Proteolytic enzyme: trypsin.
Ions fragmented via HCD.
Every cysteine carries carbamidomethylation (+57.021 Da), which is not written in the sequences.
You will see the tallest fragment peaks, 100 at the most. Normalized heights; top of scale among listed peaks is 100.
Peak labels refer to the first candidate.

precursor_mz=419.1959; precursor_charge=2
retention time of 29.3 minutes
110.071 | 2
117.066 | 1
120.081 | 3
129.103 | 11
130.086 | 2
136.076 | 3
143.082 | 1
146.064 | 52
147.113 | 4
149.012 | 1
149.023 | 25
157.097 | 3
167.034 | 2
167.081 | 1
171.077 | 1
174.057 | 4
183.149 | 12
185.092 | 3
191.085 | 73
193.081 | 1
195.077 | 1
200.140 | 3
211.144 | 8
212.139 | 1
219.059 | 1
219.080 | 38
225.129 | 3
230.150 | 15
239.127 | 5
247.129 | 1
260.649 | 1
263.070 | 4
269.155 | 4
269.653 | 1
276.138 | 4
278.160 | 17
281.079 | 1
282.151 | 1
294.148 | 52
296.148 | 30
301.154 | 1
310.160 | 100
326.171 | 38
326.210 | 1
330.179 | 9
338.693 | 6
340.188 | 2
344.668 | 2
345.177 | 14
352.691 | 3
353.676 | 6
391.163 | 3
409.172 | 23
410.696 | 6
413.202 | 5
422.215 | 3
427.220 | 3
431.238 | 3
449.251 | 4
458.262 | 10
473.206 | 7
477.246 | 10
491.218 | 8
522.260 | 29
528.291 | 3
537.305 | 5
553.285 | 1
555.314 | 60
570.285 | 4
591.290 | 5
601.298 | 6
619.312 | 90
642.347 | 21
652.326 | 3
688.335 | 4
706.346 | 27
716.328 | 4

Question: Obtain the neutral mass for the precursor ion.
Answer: Taking the proton mass 1.00728 off the m/z and then multiplying by 2 gives 836.377 Da.

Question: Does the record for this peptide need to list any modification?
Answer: Yes (oxidation on M6).

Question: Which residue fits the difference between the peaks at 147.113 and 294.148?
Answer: A difference of 147.035 is observed; it matches methionine (M) with oxidation, residue mass 147.035.

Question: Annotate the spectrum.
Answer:
| m/z | ion |
|---|---|
| 147.113 | y1 |
| 294.148 | y2 |
| 409.172 | y3 |
| 522.260 | y4 |
| 619.312 | y5 |
| 310.160 | y5²⁺ |
| 706.346 | y6 |
| 353.676 | y6²⁺ |
| 219.080 | b2 |
| 129.103 | y1-H2O |
| 130.086 | y1-NH3 |
| 230.150 | y2-CH4SO |
| 276.138 | y2-H2O |
| 345.177 | y3-CH4SO |
| 391.163 | y3-H2O |
| 458.262 | y4-CH4SO |
| 555.314 | y5-CH4SO |
| 601.298 | y5-H2O |
| 278.160 | y5-CH4SO²⁺ |
| 301.154 | y5-H2O²⁺ |
| 642.347 | y6-CH4SO |
| 688.335 | y6-H2O |
| 344.668 | y6-H2O²⁺ |
| 191.085 | a2 |
| 157.097 | int(SP-CO) |
| 167.081 | int(SP-H2O) |
| 183.149 | int(PL-CO) |
| 185.092 | int(SP) |
| 211.144 | int(PL) |
| 263.070 | int(DM[Oxidation]) |
| 326.171 | int(PLD) |
| 413.202 | int(SPLD) |
| 473.206 | int(PLDM[Oxidation]) |

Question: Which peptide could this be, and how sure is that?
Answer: MSPLDM[Oxidation]K [confident, 99%]